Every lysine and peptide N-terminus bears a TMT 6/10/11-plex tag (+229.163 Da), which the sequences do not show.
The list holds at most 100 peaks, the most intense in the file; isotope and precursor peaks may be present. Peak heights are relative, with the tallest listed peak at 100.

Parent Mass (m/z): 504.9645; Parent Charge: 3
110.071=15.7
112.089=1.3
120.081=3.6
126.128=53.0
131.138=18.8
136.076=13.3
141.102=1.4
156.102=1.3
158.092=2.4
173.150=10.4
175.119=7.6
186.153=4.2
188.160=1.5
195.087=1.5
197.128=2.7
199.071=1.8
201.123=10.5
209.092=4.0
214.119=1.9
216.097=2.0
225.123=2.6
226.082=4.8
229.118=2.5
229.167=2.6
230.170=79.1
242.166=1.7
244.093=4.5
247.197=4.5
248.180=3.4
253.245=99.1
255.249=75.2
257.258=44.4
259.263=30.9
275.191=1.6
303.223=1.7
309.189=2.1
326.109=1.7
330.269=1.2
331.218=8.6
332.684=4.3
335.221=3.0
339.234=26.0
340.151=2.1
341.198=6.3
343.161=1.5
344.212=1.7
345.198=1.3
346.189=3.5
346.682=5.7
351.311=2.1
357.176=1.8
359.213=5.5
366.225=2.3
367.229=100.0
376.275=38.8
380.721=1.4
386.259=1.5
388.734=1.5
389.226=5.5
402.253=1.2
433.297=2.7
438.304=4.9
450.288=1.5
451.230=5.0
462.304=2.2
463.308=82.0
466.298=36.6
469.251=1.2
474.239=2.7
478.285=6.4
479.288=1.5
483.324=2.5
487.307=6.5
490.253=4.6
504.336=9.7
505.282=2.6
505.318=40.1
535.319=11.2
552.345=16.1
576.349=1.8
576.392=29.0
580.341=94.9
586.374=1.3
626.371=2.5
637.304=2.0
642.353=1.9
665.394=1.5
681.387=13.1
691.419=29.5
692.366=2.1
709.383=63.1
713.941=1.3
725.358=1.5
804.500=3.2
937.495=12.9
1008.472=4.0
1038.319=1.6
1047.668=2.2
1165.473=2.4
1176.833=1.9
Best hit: HVNELDISK (99%)
PTMs: only the fixed ones
Elemental formula: C61[13C]8H115N15[15N]2O20
Calculated mass: 1511.8713 Da
Explained intensity: 60%
Bonds covered: 8 of 8
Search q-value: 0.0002
Order taken from the database: none
Labelled peaks:
* 110.071 = immonium H
* 126.128 = reporter
* 131.138 = reporter
* 201.123 = int IS
* 214.119 = int VN
* 216.097 = int NE-28
* 226.082 = int NE-18
* 229.118 = int LD
* 230.170 = cleaved tag
* 244.093 = int NE
* 339.234 = a1
* 343.161 = int VNE
* 346.189 = b4-18^2
* 346.682 = b4-17^2
* 357.176 = int NEL
* 367.229 = b1
* 376.275 = y1
* 438.304 = a2
* 463.308 = y2
* 466.298 = b2
* 469.251 = b6^2
* 552.345 = a3
* 576.392 = y3
* 580.341 = b3
* 681.387 = a4
* 691.419 = y4
* 709.383 = b4
* 804.500 = y5
* 937.495 = b6

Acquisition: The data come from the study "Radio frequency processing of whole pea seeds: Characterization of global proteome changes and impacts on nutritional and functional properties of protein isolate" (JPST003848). Origin (species): Lathyrus oleraceus subsp. oleraceus. Experimental condition: material: seed protein isolate. The proteins underwent trypsin digestion. The instrument in this experiment was Q Exactive.